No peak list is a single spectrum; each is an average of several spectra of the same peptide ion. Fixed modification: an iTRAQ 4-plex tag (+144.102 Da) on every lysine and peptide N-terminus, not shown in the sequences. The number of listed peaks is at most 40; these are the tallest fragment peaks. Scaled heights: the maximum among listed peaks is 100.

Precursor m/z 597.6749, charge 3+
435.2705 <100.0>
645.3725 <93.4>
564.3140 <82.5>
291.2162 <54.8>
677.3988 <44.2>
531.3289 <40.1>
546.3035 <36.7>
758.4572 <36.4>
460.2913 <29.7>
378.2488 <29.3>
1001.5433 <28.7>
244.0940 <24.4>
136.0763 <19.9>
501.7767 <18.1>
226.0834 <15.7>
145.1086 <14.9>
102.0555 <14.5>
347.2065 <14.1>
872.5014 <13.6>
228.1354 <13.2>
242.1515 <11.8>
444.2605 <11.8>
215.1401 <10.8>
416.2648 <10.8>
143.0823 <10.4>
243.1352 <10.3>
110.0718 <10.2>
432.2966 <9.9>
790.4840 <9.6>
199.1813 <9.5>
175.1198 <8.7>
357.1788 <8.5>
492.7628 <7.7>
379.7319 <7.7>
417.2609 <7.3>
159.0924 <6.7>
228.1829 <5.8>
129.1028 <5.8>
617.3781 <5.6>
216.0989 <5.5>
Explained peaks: imm E (102.0555); intact tag (145.1086); internal TI (215.1401); internal NE-CO (216.0989); internal NE-H2O (226.0834); internal NI (228.1354); internal EL (243.1352); internal NE (244.0940); y1 (291.2162); b2 (347.2065); internal INE (357.1788); y2 (378.2488); y3-H2O (417.2609); a3 (432.2966); y3 (435.2705); b3 (460.2913); b4 (531.3289); y4-H2O (546.3035); y4 (564.3140); a5 (617.3781); b5 (645.3725); y5 (677.3988); b6 (758.4572); y6 (790.4840); b7 (872.5014); b8 (1001.5433)
Interpretation: TTIANINELIEGSK [0.99]
Mods: only the fixed ones; Formula: C72[13C]6H135N19[15N]2O26; Theoretical neutral mass: 1790.0029 Da; Matched intensity: 84%; Backbone bonds with an ion: 12 of 13; Source protein: Merozoite surface protein 1 (MSP1, Q8I0U8); Location: 262-275; Organism: Plasmodium falciparum; Order not shown by the fragments: T1-T2

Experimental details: Sample from Plasmodium falciparum. The peptide ions were fragmented by HCD.